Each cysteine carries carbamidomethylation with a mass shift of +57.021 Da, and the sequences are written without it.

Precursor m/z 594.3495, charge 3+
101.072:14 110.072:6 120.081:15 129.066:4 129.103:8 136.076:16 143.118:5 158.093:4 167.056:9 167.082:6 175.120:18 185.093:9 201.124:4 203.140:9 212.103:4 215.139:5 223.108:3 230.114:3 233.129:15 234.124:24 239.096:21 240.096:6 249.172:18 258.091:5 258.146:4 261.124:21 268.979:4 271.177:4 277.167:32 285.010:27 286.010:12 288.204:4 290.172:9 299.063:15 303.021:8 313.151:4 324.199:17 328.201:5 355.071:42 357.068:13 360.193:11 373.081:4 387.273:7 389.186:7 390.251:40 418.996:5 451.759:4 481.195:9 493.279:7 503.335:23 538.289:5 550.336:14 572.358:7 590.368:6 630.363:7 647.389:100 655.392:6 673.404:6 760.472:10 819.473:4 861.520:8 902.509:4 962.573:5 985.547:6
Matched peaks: [(175.120, "y1+ +R"), (288.204, "y2+ +L"), (387.273, "y3+ +V"), (550.336, "y4+ +Y"), (647.389, "y5+ +P"), (324.199, "y5++"), (760.472, "y6+ +I"), (861.520, "y7+ +T"), (962.573, "y8+ +T"), (277.167, "b2+ +(+26.02)-IH"), (390.251, "b3+ +L"), (503.335, "b4+ +I"), (590.368, "b5+ +S"), (819.473, "b7+ +TQ"), (158.093, "y1-NH3+"), (271.177, "y2-NH3+"), (630.363, "y5-NH3+"), (572.358, "b5-H2O+"), (673.404, "b6-H2O+"), (902.509, "b8-H2O+"), (451.759, "b8-H2O++"), (249.172, "a2+"), (201.124, "internal IS"), (212.103, "internal TQ-H2O"), (215.139, "internal TI"), (230.114, "internal TQ"), (233.129, "internal PY-CO"), (261.124, "internal PY"), (360.193, "internal PYV"), (101.072, "imm(Q)"), (110.072, "imm(H)"), (136.076, "imm(Y)")]
Candidate sequences:
1. (+26.02)-IHLISTQTTIPYVLR | probable, 90%
Calculated mass: 1780.0247 Da
Matched intensity: 58%
Bonds covered: 12 of 14
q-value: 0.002
Protein match: Fibrinogen gamma chain (FGG, F6W2Y1)

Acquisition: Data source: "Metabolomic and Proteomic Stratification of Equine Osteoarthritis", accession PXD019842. Sample from Equus caballus. Sample details: material: synovial fluid; extract: ProteoMiner depleted. Digestion of the proteins employed trypsin. The experiment used Q Exactive as its mass spectrometer.